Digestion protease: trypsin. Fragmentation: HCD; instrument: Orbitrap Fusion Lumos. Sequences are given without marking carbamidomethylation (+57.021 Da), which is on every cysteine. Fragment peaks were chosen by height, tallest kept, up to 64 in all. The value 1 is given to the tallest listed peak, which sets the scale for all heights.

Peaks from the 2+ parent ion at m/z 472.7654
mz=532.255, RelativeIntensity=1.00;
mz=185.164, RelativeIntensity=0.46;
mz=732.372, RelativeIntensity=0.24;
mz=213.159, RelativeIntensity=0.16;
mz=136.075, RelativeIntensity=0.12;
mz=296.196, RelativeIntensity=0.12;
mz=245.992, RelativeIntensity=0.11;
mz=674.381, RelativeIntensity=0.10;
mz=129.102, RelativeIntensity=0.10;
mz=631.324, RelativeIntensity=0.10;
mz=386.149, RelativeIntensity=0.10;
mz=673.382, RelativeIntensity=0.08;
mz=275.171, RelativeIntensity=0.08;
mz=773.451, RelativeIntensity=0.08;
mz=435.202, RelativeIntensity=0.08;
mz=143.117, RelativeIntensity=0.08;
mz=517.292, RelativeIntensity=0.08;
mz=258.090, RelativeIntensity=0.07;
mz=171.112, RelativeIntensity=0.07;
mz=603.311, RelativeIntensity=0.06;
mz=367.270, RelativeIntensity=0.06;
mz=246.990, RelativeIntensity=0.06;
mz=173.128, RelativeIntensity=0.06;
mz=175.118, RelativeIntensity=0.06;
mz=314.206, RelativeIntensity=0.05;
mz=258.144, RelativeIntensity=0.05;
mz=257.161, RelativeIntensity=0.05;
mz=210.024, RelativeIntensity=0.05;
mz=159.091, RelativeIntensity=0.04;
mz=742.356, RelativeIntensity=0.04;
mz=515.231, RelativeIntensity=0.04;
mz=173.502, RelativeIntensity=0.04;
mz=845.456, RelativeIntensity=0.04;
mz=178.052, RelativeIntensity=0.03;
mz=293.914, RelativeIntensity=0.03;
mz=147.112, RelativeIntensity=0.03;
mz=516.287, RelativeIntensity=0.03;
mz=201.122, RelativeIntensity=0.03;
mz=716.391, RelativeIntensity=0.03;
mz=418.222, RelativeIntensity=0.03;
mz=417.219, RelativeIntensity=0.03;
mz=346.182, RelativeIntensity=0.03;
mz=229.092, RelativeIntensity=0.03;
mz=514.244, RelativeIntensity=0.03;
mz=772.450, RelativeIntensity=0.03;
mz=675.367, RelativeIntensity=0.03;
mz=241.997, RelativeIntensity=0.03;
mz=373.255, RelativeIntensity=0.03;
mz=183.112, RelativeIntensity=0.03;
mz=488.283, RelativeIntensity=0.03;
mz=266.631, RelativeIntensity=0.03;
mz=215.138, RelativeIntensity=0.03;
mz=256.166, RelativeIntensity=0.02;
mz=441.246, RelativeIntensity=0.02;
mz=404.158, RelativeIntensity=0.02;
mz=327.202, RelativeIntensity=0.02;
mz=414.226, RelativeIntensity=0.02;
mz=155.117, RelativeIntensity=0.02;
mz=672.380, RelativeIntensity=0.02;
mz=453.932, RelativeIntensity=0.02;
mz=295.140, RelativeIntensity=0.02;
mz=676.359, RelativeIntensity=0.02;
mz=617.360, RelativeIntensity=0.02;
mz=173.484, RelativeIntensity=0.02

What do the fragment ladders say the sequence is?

The precursor, m/z 472.7654 with charge state 2+, has neutral mass 943.516 Da.

y series, read from the C-terminus, beginning at water plus a proton (19.018):
y1 147.112: +128.094 = K
y2 275.171: +128.059 = Q
y3 435.202: +160.031 = C(+57.02)
y4 532.255: +97.053 = P
y5 631.324: +99.069 = V
y6 732.372: +101.048 = T
y7 845.456: +113.084 = L/I
From the end of the y ladder to the whole peptide (MH+): 99.07 = V

b series, N-terminal end first, starting from the mass of a proton (1.007):
b2 213.159: +212.152 = perhaps L/I + V (order unknown)
b3 314.206: +101.047 = T

For the matched peptide, VLTVPCQK, the calculated mass is 943.516 Da. Caveat: nothing in these steps tells L from I.

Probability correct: 99%
Peaks accounted for: 129.102 = y1-H2O; 147.112 = y1; 173.128 = int. TV-CO; 183.112 = int. TV-H2O; 185.164 = a2; 201.122 = int. TV; 213.159 = b2; 215.138 = int. LT; 257.161 = y2-H2O; 258.090 = int. PC; 258.144 = y2-NH3; 266.631 = y4++; 275.171 = y2; 296.196 = b3-H2O; 314.206 = b3; 386.149 = int. PCQ; 414.226 = y7-H2O++; 435.202 = y3; 514.244 = y4-H2O; 515.231 = y4-NH3; 532.255 = y4; 631.324 = y5; 732.372 = y6; 845.456 = y7
Likely co-fragmented peptide: AVVGVVAGGGR [z=2] - 171.112 = b2; 175.118 = y1; 327.202 = b4; 346.182 = y4; 417.219 = y5; 516.287 = y6; 672.380 = y8